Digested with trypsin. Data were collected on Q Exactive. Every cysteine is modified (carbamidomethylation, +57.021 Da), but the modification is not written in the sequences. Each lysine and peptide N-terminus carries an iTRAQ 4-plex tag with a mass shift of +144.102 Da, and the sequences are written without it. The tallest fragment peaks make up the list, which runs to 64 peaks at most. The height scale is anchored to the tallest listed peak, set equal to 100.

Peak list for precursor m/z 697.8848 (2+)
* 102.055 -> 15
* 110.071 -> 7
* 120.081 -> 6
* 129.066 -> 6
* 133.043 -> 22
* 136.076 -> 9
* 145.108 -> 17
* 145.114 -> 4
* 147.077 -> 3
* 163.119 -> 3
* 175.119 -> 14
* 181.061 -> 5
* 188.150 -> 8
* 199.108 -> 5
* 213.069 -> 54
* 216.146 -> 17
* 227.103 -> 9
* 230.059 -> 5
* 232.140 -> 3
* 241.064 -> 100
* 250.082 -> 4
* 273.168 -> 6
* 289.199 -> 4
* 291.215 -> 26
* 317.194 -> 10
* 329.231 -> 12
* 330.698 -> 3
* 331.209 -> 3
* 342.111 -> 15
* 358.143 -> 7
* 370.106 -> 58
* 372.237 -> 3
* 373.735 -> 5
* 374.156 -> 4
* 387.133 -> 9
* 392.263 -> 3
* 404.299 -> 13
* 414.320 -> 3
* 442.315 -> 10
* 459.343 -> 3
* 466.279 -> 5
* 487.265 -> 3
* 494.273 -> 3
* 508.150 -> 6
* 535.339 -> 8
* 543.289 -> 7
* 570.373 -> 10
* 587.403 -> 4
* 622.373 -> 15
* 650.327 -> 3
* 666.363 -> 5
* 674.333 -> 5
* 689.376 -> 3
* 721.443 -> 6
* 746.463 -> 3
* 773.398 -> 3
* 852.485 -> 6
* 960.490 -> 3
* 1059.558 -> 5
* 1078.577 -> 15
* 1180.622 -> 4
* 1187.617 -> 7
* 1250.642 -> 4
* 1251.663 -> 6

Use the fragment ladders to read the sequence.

Precursor m/z = 697.8848, charge = 2+, neutral mass = 1393.755 Da.

y ions in order from the C-terminus, measured from water plus a proton (19.018):
y1 291.215: +272.197 = K(+144.10)
y2 404.299: +113.084 = L/I
y3 535.339: +131.040 = M
y4 622.373: +87.034 = S
y5 721.443: +99.070 = V
y6 852.485: +131.042 = M
y8 1078.577: +226.092 = maybe E + P; order not shown
Beyond the last y ion, up to the whole peptide (MH+): 316.19 = maybe A + T, after taking off the terminal +144.10; order not shown

b ladder (N-terminus first), start = proton (1.007):
b1 216.146: +215.139 = A with the terminal +144.10
b2 317.194: +101.048 = T
b4 543.289: +226.095 = maybe E + P; order not shown
b5 674.333: +131.044 = M
b6 773.398: +99.065 = V

Result: AT<gap 226.095>MVSMLK, incomplete where a mass is shown. Read L as L or I.

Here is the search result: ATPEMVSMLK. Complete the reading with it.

226.095 Da is PE, whose residues add up to 226.095.
Total: 1393.755 Da calculated, 1393.755 Da from the precursor.

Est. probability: 99%
Peak assignments:
102.055	imm. E
145.108	intact tag
188.150	a1
216.146	b1
289.199	a2
291.215	y1
317.194	b2
358.143	int. PEM
404.299	y2
535.339	y3
543.289	b4
622.373	y4
674.333	b5
689.376	p-NH3++
721.443	y5
773.398	b6
852.485	y6
1078.577	y8